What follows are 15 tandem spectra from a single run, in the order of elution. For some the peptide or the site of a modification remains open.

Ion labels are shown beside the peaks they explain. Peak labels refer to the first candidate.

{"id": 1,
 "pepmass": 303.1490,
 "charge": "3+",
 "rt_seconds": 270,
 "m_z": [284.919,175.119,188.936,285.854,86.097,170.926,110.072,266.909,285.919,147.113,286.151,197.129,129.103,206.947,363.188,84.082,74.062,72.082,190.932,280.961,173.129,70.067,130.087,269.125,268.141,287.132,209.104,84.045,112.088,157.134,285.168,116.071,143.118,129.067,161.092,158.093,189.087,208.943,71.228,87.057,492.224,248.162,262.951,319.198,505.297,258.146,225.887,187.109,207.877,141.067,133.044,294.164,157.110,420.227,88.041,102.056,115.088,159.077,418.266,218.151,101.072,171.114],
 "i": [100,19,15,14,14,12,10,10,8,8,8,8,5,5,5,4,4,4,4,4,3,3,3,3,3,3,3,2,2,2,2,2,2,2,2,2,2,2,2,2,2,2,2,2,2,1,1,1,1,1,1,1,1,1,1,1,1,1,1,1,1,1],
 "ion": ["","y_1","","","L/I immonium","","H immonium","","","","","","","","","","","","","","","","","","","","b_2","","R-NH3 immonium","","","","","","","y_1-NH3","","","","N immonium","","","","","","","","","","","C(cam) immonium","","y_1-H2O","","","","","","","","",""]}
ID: HALNC[Carbamidomethyl]HR
Posterior probability: 0.35
Alternatives: another sequence or form [0.65]
Measured neutral mass: 906.425 Da

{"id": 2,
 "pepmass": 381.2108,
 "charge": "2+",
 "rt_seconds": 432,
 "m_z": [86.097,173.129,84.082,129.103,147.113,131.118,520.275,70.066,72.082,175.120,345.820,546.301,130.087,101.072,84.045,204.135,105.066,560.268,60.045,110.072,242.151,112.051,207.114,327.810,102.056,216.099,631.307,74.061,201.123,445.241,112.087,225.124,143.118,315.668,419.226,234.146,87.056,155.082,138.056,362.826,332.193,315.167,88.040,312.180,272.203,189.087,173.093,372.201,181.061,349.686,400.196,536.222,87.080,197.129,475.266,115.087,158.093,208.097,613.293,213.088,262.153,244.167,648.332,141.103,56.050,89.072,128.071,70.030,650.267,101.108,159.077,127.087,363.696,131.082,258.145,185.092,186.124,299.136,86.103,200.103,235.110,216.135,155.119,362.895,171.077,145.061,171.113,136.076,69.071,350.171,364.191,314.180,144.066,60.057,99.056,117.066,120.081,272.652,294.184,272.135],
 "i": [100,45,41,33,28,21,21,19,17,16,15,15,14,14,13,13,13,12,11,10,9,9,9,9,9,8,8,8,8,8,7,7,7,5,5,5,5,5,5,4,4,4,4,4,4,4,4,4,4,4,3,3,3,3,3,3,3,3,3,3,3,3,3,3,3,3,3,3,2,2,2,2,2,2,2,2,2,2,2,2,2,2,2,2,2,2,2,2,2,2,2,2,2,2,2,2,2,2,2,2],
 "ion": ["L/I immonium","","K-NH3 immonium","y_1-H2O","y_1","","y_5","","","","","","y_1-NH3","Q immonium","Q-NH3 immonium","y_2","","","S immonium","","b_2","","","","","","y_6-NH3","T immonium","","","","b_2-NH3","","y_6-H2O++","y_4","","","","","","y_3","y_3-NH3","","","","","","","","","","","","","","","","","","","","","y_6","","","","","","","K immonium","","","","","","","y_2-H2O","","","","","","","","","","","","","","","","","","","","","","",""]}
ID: LQTSQGK
Posterior probability: 0.99
Explained intensity: 45%; Cleavages seen: 6 of 6; Measured neutral mass: 760.407 Da

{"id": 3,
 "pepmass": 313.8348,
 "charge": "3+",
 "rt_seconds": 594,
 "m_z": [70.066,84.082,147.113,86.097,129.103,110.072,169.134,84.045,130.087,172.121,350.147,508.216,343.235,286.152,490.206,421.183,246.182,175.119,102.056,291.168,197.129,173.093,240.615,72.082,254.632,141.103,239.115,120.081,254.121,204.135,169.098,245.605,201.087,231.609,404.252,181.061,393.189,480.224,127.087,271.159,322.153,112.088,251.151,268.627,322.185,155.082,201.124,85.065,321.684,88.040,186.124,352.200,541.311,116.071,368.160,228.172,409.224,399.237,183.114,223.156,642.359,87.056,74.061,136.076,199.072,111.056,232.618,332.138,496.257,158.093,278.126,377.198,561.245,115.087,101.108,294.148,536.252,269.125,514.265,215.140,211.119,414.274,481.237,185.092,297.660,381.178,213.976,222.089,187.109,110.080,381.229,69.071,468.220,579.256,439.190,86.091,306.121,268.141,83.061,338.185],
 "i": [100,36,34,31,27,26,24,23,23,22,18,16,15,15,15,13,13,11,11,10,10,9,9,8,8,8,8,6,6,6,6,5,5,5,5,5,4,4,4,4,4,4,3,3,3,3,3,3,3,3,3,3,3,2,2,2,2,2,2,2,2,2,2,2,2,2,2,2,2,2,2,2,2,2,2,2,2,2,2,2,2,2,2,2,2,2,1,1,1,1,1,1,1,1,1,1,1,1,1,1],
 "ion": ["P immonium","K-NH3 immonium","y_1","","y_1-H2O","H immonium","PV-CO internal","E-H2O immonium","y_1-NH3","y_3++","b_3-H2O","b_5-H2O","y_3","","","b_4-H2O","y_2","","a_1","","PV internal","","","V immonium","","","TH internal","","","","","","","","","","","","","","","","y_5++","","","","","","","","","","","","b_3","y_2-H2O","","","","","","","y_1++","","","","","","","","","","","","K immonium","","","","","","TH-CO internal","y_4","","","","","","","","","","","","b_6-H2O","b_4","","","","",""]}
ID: ETHASAPVK
Posterior probability: 0.90
Explained intensity: 61%; Cleavages seen: 6 of 8; Measured neutral mass: 938.483 Da
Looks chimeric with: PAETHLSGK (3+, m/z 313.83): b_2 169.098, y_2 204.135, y_3 291.168, y_4 404.252, b_5 536.252, y_5 541.311, y_6 642.359

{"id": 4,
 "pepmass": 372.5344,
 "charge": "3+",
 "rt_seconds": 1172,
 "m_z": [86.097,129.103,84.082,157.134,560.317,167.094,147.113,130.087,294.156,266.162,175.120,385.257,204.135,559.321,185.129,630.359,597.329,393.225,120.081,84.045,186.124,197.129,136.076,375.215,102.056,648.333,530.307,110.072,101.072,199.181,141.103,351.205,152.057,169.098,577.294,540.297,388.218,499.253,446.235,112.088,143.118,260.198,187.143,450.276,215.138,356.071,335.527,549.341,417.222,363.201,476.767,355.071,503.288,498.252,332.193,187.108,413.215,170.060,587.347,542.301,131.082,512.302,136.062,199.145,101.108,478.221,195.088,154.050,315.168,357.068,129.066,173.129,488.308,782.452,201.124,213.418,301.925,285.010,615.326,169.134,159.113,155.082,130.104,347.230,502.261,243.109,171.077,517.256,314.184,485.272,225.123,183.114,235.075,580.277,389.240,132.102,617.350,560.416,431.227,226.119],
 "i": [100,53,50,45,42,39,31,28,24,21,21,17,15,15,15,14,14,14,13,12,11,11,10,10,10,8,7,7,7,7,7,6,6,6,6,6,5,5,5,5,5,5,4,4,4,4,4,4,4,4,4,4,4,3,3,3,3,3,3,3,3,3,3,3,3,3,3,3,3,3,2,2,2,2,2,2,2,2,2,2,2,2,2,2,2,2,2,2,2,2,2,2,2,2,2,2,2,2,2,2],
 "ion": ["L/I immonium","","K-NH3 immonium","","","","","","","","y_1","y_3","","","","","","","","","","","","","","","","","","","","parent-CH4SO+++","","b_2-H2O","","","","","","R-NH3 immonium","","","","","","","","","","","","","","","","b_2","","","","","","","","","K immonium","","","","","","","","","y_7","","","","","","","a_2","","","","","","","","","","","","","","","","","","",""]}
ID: VSM[Oxidation]GKPDPLR
Posterior probability: 0.95
Explained intensity: 24%; Cleavages seen: 4 of 9; Measured neutral mass: 1114.581 Da

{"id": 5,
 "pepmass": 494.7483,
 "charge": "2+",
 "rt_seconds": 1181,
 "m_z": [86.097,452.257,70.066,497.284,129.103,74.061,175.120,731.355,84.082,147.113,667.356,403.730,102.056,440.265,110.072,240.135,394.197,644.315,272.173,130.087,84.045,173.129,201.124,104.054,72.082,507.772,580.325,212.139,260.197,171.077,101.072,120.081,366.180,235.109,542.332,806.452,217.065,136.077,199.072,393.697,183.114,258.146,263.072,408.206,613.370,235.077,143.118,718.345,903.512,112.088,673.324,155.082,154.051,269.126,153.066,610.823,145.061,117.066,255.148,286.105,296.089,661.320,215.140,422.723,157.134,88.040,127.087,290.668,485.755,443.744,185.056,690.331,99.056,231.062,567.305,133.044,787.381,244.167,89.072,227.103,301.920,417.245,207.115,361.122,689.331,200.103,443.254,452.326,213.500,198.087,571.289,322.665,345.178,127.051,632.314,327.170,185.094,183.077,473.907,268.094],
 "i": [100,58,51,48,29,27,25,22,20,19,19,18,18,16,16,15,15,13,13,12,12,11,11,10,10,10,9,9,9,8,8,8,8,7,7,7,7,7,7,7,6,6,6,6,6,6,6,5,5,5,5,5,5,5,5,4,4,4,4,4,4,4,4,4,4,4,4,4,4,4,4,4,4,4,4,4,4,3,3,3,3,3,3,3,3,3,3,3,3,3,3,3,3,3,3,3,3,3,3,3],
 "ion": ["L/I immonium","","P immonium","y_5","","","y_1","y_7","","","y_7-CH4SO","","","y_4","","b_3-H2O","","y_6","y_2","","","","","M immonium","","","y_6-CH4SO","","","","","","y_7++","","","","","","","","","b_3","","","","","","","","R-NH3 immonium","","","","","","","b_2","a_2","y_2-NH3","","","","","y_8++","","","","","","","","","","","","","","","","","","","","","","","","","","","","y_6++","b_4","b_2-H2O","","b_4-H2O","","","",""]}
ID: GSLSM[Oxidation]GPAPR
Posterior probability: 0.99
Explained intensity: 40%; Cleavages seen: 7 of 9; Measured neutral mass: 987.482 Da

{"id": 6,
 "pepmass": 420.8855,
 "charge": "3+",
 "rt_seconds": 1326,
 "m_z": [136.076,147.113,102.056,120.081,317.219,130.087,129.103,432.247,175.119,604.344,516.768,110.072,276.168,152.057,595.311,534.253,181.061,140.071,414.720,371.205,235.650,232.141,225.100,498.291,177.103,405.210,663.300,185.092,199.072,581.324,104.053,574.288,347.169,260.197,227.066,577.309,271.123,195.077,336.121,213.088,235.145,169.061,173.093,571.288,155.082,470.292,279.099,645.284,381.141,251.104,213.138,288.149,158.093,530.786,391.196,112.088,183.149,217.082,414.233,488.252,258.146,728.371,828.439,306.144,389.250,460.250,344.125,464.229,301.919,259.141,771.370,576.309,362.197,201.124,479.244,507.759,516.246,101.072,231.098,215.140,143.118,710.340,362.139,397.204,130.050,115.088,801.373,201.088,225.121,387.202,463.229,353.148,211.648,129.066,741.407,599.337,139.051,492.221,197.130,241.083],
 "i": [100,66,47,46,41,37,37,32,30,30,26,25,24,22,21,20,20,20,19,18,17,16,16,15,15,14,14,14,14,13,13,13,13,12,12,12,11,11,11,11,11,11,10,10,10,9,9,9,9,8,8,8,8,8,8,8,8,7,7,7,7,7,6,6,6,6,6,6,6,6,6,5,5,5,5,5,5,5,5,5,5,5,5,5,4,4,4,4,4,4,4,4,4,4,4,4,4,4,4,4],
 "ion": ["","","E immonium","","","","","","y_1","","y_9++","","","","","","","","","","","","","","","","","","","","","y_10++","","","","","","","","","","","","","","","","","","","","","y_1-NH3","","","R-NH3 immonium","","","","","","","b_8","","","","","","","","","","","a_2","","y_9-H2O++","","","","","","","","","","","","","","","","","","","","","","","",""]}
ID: LDINTLTGEER
Posterior probability: 0.60
Alternatives: another sequence or form [0.40]
Measured neutral mass: 1259.635 Da

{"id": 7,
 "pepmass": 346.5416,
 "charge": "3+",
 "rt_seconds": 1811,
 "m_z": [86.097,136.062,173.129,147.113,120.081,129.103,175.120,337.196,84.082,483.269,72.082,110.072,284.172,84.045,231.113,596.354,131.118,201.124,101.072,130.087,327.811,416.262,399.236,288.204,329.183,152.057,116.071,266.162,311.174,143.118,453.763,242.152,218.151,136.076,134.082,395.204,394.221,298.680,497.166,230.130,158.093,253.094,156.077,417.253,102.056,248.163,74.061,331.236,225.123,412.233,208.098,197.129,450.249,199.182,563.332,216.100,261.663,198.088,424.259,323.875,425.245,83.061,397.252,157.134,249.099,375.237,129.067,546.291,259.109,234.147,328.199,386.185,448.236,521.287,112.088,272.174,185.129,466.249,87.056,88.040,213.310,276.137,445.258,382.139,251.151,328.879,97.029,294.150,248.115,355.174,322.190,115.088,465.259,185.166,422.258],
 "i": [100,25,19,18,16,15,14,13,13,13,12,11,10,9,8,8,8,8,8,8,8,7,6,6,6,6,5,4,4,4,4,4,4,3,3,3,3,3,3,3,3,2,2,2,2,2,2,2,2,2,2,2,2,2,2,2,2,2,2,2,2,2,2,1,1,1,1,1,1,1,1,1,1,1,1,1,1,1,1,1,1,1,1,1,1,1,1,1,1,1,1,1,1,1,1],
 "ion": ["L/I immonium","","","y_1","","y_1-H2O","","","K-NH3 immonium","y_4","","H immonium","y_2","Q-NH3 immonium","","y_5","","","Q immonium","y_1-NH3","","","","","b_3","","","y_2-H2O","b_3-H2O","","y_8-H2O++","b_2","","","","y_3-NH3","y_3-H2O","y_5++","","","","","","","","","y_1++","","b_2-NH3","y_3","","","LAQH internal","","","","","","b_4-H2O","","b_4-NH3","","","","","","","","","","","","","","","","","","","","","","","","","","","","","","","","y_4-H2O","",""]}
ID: LQSLLAQHK
Posterior probability: 0.99
Explained intensity: 51%; Cleavages seen: 7 of 8; Measured neutral mass: 1036.603 Da

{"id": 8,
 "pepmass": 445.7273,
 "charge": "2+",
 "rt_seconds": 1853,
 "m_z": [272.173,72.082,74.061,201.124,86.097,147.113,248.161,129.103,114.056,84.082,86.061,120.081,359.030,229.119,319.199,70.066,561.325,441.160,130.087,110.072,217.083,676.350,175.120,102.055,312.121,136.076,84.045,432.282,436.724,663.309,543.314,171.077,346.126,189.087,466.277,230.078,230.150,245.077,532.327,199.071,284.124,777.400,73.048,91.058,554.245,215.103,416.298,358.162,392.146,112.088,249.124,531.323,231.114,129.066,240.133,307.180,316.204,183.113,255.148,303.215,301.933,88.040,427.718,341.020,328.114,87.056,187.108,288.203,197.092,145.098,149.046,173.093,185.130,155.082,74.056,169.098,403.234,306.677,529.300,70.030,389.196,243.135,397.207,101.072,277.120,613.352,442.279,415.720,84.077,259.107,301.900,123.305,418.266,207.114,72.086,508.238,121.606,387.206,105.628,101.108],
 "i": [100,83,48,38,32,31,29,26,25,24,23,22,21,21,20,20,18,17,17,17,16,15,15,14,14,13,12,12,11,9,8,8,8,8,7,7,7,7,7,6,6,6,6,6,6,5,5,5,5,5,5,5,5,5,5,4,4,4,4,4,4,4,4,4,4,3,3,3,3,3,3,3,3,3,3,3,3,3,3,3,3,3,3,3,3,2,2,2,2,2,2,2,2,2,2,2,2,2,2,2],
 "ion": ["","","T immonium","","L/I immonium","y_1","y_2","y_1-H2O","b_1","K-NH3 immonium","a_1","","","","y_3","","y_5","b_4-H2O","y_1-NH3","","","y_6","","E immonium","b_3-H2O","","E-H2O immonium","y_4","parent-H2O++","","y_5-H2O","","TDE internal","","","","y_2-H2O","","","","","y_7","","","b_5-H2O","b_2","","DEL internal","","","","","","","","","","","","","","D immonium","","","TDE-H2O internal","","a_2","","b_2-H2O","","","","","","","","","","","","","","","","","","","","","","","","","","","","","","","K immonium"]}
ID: [Acetyl]-ATDELATK
Posterior probability: 0.99
Explained intensity: 43%; Cleavages seen: 7 of 7; Measured neutral mass: 889.440 Da

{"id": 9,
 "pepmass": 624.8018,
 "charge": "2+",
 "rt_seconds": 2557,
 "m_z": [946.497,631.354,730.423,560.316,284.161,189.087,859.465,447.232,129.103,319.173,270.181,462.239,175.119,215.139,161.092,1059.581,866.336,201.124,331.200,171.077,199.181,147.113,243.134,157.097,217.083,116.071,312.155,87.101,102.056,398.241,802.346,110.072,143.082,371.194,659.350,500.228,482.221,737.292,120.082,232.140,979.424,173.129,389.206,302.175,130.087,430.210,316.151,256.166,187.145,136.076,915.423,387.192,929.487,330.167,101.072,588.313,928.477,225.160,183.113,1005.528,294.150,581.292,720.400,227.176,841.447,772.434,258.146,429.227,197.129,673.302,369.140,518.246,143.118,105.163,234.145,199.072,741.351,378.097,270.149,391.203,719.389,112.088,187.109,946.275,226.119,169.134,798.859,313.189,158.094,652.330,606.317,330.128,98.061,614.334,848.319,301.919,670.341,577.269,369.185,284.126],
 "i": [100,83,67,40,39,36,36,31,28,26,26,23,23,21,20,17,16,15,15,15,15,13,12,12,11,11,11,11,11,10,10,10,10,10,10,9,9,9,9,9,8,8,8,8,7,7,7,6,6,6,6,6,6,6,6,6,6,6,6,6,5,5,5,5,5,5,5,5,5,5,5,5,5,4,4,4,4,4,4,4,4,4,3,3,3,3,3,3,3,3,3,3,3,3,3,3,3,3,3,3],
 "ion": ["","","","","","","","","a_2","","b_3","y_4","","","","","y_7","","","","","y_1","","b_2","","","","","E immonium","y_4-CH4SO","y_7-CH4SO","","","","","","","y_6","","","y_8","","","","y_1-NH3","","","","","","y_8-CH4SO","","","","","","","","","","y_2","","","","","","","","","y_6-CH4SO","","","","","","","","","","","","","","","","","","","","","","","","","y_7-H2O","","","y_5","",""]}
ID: GVLIEC[Carbamidomethyl]DPAM[Oxidation]K
Posterior probability: 0.90
Explained intensity: 17%; Cleavages seen: 8 of 10; Measured neutral mass: 1247.589 Da

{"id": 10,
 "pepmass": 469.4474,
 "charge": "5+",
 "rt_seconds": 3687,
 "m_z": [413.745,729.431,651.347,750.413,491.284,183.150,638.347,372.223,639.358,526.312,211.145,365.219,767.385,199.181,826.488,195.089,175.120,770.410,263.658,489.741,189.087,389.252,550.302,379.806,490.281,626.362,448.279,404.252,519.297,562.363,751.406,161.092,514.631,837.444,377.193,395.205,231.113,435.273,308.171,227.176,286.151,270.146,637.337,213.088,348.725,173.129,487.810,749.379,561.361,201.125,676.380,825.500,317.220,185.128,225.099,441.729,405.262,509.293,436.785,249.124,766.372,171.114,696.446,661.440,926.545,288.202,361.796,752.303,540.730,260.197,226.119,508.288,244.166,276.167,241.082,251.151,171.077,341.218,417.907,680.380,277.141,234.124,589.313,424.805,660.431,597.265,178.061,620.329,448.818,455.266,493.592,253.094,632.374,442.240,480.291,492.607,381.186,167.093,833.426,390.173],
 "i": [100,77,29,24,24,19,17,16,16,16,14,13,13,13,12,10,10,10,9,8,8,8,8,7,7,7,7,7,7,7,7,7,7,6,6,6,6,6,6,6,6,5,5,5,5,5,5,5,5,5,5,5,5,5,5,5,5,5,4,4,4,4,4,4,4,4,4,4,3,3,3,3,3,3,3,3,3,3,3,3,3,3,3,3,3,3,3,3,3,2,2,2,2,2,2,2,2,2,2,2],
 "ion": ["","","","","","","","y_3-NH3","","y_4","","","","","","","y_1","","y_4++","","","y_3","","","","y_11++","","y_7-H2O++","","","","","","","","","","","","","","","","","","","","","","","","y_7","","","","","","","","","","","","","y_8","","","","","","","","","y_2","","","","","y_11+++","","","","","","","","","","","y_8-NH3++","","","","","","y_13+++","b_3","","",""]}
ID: KHDEASSLSHPDLTSVIHLTR
Posterior probability: 0.90
Explained intensity: 12%; Cleavages seen: 9 of 20; Measured neutral mass: 2342.201 Da

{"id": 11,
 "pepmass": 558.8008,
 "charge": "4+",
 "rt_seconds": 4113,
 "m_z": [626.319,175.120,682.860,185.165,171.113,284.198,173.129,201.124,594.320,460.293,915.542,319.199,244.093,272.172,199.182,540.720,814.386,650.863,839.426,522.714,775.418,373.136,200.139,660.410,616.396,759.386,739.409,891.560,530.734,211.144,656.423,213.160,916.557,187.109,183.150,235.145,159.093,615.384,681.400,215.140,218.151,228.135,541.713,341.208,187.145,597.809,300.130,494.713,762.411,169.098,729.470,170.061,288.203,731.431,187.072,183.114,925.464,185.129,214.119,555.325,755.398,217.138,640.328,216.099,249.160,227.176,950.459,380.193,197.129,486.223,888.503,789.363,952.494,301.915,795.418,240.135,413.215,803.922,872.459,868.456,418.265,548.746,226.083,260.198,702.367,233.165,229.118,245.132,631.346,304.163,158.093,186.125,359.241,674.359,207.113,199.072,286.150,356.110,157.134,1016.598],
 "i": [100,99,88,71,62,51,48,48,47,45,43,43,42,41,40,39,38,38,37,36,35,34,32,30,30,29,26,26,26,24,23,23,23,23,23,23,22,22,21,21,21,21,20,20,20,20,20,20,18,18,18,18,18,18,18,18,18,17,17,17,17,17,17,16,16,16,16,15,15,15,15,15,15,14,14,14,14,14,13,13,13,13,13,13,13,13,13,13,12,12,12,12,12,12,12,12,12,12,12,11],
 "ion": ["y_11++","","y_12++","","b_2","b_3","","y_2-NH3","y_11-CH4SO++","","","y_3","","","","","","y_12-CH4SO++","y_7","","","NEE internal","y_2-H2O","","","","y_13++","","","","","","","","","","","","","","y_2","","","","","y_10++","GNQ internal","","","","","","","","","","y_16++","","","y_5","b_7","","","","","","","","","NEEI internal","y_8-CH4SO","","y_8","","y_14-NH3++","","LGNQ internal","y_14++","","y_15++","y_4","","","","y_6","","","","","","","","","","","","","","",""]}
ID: GLLVNEEILGNQIHM[Oxidation]HVTAK
Posterior probability: 0.99
Explained intensity: 34%; Cleavages seen: 16 of 19; Measured neutral mass: 2231.174 Da

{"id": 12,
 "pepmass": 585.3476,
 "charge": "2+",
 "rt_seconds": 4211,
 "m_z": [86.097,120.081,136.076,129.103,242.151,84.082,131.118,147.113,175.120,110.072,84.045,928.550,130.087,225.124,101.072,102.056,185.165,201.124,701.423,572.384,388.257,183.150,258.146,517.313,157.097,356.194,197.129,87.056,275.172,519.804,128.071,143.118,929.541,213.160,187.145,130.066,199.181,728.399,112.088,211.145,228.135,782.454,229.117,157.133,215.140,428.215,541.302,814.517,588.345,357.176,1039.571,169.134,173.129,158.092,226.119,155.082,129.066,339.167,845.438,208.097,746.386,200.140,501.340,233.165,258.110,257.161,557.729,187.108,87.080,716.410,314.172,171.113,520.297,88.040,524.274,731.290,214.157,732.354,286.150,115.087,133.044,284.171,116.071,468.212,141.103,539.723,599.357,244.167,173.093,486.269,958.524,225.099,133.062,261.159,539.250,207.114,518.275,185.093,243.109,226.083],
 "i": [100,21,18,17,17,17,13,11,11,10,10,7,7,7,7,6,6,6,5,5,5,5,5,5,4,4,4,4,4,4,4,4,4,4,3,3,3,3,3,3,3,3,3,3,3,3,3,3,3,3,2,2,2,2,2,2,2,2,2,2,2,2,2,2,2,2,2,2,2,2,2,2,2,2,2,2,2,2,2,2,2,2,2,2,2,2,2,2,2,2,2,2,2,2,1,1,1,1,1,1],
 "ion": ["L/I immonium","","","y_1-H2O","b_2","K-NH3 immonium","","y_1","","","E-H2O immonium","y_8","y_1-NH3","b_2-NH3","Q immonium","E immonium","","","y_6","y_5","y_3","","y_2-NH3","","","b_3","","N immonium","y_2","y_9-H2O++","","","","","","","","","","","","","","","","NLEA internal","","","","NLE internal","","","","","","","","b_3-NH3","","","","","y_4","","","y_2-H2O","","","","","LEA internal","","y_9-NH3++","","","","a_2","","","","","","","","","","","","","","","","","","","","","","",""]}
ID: IQNLEALLQK
Posterior probability: 0.99
Explained intensity: 52%; Cleavages seen: 8 of 9; Measured neutral mass: 1168.681 Da

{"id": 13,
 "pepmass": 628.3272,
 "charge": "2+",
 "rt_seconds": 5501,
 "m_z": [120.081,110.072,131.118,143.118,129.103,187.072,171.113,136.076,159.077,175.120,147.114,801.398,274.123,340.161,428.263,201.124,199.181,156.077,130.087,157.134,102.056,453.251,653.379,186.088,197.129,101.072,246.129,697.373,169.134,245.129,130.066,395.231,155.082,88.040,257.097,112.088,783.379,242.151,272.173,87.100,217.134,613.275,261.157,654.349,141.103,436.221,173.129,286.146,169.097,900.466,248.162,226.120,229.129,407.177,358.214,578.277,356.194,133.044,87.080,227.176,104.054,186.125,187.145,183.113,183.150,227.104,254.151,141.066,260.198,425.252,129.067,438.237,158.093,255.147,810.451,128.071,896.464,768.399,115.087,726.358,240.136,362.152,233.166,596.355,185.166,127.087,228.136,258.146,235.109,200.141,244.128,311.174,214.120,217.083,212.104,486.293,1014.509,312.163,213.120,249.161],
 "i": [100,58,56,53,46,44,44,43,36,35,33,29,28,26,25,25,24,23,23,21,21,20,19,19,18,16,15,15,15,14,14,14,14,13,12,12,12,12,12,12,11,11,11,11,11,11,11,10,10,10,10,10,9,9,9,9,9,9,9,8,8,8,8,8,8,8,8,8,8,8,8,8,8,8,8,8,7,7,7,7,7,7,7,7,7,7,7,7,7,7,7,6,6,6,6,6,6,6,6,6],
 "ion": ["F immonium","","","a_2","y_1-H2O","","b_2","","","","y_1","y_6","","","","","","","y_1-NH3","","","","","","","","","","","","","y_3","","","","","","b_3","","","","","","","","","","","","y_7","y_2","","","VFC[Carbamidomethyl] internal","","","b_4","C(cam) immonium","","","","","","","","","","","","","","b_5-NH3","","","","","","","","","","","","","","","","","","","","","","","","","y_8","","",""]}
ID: GLANVFC[Carbamidomethyl]VFTK
Posterior probability: 0.99
Explained intensity: 27%; Cleavages seen: 7 of 10; Measured neutral mass: 1254.640 Da

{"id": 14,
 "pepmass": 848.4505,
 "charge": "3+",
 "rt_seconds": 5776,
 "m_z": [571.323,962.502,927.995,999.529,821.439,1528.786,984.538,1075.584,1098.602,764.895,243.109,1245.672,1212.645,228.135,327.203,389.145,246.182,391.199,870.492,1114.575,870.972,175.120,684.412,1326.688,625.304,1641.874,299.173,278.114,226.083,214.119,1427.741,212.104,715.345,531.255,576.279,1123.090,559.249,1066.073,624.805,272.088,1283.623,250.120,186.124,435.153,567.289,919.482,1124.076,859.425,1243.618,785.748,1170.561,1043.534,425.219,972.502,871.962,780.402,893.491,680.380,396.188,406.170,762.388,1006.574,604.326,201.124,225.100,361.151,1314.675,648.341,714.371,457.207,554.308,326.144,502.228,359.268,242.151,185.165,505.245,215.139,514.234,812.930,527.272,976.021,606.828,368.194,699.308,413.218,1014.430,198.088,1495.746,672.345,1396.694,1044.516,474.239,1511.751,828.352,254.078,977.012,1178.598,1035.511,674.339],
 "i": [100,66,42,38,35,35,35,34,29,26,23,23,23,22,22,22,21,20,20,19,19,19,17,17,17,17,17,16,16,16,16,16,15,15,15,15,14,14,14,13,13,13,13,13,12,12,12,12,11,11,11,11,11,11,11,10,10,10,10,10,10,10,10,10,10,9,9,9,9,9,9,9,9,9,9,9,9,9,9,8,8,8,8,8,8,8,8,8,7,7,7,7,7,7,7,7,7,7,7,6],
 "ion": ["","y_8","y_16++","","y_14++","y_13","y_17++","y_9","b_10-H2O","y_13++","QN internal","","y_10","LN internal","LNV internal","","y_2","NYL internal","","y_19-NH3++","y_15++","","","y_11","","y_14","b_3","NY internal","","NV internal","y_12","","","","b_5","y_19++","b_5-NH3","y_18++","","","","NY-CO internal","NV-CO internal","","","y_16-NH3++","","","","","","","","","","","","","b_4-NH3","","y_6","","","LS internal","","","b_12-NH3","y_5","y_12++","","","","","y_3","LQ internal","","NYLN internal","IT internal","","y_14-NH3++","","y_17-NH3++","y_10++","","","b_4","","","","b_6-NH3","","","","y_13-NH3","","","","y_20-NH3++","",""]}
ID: GLQNYLNVITTNHILSNC[Carbamidomethyl]ELVK
Posterior probability: 0.99
Explained intensity: 53%; Cleavages seen: 16 of 21; Measured neutral mass: 2542.330 Da

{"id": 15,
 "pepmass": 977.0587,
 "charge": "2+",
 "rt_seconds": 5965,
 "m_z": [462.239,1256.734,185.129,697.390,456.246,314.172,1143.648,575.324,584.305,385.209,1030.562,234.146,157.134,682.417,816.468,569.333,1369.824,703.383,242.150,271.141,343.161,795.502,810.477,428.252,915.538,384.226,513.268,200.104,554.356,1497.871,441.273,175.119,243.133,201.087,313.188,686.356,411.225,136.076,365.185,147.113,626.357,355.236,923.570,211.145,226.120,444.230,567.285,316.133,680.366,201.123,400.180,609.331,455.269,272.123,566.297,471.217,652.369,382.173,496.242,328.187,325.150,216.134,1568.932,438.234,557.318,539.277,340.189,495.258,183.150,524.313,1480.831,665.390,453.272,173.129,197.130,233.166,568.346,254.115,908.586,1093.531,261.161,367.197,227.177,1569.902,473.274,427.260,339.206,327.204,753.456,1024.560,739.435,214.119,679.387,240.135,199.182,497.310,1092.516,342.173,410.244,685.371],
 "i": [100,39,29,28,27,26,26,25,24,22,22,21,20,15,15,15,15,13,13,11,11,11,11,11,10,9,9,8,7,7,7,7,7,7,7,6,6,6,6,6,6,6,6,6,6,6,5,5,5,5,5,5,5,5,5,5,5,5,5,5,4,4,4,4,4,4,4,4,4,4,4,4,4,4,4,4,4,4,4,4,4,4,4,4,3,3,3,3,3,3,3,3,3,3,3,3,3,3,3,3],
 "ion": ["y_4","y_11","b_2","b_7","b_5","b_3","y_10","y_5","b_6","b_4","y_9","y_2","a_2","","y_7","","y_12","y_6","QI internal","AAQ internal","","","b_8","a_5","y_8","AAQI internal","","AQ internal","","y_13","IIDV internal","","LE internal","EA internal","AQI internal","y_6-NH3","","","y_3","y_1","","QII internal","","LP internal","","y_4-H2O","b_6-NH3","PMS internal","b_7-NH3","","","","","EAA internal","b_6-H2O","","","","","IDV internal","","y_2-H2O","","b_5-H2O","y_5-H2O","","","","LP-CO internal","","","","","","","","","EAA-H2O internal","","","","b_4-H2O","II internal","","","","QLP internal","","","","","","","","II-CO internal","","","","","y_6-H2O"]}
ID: ALEAAQIIIDVLQLPMSK
Posterior probability: 0.99
Explained intensity: 72%; Cleavages seen: 16 of 17; Measured neutral mass: 1952.103 Da

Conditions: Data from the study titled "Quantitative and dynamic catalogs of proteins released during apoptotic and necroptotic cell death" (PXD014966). The origin of the sample is Homo sapiens. The study maps proteins released by human myeloid cells undergoing TNF-induced apoptosis or necroptosis using label-free proteomics in time-course experiments. These runs are total proteomes of cells treated with vehicle, a caspase inhibitor, or TNF plus a SMAC mimetic for 1 to 7 hours. Protease for the digest: trypsin. The experiment used HCD for fragmentation.